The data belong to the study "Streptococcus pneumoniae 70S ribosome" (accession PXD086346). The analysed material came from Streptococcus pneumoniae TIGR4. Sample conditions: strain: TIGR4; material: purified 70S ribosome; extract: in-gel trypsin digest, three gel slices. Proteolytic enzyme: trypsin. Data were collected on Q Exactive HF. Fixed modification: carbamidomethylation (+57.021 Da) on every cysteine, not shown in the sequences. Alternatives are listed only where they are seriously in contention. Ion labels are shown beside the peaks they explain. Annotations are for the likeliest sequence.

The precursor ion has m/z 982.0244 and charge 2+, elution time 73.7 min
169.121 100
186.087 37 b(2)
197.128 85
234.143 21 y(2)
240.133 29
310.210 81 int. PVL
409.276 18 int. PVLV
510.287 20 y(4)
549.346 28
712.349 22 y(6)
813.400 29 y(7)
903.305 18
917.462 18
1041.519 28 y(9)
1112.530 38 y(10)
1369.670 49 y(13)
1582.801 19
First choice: GQPVLVGTVAVETSDYISK
Chance of being right: 90%
Precursor mass error: +1.7 ppm
Matched intensity: 54%
Bonds covered: 8 of 18
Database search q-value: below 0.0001
Residues the ladder does not order: G1-Q2, P3-V6, G7-V9, V11-E12, S14-D15, Y16-I17, S18-K19